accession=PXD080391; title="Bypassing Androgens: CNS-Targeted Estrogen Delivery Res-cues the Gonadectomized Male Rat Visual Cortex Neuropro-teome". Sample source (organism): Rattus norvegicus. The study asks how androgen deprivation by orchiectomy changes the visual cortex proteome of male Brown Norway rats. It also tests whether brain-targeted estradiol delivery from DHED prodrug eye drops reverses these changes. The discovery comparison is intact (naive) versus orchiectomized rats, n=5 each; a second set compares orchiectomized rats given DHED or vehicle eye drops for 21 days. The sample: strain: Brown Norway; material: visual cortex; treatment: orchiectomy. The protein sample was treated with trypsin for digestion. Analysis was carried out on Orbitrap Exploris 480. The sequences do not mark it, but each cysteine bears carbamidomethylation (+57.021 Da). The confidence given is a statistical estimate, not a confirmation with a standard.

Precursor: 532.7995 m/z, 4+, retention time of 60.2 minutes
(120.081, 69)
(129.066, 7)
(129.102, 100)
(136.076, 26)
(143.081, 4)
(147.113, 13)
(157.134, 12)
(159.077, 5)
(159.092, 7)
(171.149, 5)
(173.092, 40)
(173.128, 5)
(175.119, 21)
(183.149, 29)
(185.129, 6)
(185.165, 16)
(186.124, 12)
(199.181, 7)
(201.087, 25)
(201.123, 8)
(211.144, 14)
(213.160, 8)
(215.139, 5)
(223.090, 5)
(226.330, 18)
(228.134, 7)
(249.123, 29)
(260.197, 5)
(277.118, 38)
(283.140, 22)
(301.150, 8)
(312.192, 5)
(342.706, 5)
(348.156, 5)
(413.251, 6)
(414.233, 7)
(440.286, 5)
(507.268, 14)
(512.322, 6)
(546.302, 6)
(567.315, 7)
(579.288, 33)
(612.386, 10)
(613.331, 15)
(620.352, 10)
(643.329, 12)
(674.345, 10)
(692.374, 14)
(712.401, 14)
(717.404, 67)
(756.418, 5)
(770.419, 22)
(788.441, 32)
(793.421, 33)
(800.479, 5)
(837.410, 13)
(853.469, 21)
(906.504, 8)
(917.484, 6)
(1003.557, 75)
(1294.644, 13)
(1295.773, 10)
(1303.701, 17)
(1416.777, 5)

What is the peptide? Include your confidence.
AENGKLVIN(+0.98)GKPITIFQER
Reliability: 95%

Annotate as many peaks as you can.
- y1, 175.119
- y4, 579.288
- y5, 692.374
- y6, 793.421
- y7, 906.504
- y8, 1003.557
- y11, 1303.701
- y12, 1416.777
- b2, 201.087
- b6, 613.331
- b7, 712.401
- a2, 173.092
- int. N(+0.98)GK, 301.150
- int. PIT, 312.192
- int. NGKL, 413.251
- int. IN(+0.98)GK, 414.233
- int. KPIT, 440.286
- imm F, 120.081

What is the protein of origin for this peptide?
Glyceraldehyde-3-phosphate dehydrogenase (Gapdh, P04797), residues 60 to 78 (not unique: other genes encoding it, 2).

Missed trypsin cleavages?
1, after K5.

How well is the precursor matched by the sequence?
Since the calculated m/z is 532.7995, the error works out to 0.0 ppm.